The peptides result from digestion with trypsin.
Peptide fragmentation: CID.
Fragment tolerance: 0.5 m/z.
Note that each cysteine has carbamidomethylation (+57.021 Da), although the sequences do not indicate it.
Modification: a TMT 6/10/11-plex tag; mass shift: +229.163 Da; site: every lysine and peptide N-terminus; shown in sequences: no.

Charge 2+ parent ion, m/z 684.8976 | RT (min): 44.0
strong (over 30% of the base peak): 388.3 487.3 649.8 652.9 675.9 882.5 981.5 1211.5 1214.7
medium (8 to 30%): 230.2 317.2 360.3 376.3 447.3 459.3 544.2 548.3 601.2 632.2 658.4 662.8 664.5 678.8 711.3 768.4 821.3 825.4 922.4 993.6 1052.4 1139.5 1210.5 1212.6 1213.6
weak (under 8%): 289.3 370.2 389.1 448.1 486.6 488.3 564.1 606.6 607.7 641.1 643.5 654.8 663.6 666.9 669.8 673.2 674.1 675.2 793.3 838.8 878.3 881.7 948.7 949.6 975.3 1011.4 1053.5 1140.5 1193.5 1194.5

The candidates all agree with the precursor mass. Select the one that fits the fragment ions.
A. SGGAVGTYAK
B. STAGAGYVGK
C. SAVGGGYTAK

Answer C: SAVGGGYTAK. Matched b and y ions: 10 for A, 5 for B and 18 for C.

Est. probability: 0.99
Fragment assignments: 289.3 = a1, 317.2 = b1, 360.3 = a2, 370.2 = b2-H2O, 376.3 = y1, 388.3 = b2, 389.1 = b2 isotope, 447.3 = y2, 459.3 = a3, 487.3 = b3, 488.3 = b3 isotope, 544.2 = b4, 548.3 = y3, 601.2 = b5, 658.4 = b6, 675.9 = prec-H2O++, 711.3 = y4, 768.4 = y5, 793.3 = a7, 821.3 = b7, 825.4 = y6, 882.5 = y7, 922.4 = b8, 981.5 = y8, 993.6 = b9, 1052.4 = y9, 1053.5 = y9 isotope